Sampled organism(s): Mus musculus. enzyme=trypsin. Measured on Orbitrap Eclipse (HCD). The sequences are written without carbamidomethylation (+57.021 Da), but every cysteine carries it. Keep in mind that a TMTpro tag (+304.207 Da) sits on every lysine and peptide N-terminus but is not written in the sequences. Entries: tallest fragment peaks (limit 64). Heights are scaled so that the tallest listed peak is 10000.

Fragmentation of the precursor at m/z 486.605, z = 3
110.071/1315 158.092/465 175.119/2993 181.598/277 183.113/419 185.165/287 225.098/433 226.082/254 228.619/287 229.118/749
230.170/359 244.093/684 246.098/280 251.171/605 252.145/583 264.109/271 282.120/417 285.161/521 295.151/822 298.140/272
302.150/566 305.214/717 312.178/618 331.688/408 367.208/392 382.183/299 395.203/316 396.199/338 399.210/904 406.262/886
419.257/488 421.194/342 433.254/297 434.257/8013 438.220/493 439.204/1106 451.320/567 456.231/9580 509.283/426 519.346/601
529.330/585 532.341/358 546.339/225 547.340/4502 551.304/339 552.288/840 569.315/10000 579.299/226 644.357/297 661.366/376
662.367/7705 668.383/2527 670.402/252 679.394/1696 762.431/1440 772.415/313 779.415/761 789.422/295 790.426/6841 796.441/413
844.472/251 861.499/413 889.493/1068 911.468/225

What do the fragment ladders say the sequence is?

At charge 3+, a precursor m/z of 486.605 gives a neutral mass of 1456.793 Da.

y series, read from the C-terminus, beginning at water plus a proton (19.018):
y1 175.119: +156.101 = R
y2 312.178: +137.059 = H
y3 399.210: +87.032 = S
y4 456.231: +57.021 = G
y5 569.315: +113.084 = L/I
y6 668.383: +99.068 = V
y7 796.441: +128.058 = Q
y8 911.468: +115.027 = D
Step from the final y ion to the whole peptide (MH+): 546.33 = a mass that would fit E + L/I, after taking off the terminal +304.21

We read the b series from the N-terminus, starting from a proton (1.007):
b1 434.257: +433.250 = E with the terminal +304.21
b2 547.340: +113.083 = L/I
b3 662.367: +115.027 = D
b4 790.426: +128.059 = Q
b5 889.493: +99.067 = V

Sequence matched: EIDQVIGSHR (theoretical mass 1456.796 Da). These steps cannot tell L from I.

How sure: 0.99
Fragment annotation: 110.071 is immonium H | 158.092 is y1-NH3 | 175.119 is y1 | 225.098 is internal-SH | 228.619 is y4²⁺ | 229.118 is internal-ID | 244.093 is internal-DQ | 264.109 is internal-GSH-H2O | 282.120 is internal-GSH | 285.161 is y5²⁺ | 295.151 is y2-NH3 | 305.214 is intact tag | 312.178 is y2 | 382.183 is y3-NH3 | 395.203 is internal-IGSH | 399.210 is y3 | 406.262 is a1 | 434.257 is b1 | 438.220 is y4-H2O | 439.204 is y4-NH3 | 456.231 is y4 | 519.346 is a2 | 529.330 is b2-H2O | 547.340 is b2 | 551.304 is y5-H2O | 552.288 is y5-NH3 | 569.315 is y5 | 644.357 is b3-H2O | 662.367 is b3 | 668.383 is y6 | 762.431 is a4 | 772.415 is b4-H2O | 779.415 is y7-NH3 | 790.426 is b4 | 796.441 is y7 | 861.499 is a5 | 889.493 is b5 | 911.468 is y8